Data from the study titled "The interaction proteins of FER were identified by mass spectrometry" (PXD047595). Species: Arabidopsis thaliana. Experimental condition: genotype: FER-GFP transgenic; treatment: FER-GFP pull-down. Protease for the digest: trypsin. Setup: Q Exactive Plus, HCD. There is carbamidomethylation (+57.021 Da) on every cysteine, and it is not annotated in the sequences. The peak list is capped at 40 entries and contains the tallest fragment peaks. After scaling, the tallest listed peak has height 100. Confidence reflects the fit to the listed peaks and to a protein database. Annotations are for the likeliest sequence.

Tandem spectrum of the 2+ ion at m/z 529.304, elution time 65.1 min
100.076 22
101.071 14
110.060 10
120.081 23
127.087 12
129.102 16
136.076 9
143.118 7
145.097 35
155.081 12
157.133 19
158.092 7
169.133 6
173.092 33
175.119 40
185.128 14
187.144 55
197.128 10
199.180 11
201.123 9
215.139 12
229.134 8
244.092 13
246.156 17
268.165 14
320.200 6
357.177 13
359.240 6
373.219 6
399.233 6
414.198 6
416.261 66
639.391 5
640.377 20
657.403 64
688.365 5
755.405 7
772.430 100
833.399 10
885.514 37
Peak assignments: 772.430 y7 | 416.261 y4 | 657.403 y6 | 187.144 int(TI-28) | 175.119 y1 | 885.514 y8 | 145.097 a2 | 173.092 b2 | 640.377 y6-17 | 157.133 int(IA-28) | 246.156 y2 | 101.071 immonium Q | 185.128 int(IA) | 268.165 b3-18 | 244.092 int(DQ) | 357.177 int(IDQ) | 155.081 b2-18 | 215.139 int(TI) | 197.128 int(TI-18) | 755.405 y7-17 | 158.092 y1-17 | 399.233 y4-17 | 414.198 int(DQLG) | 359.240 y3
Leading candidate: ATIDQLGIAR (firm)
Matched intensity: 79%
Backbone bonds with an ion: 7 of 9
Observed mass: 1056.593 Da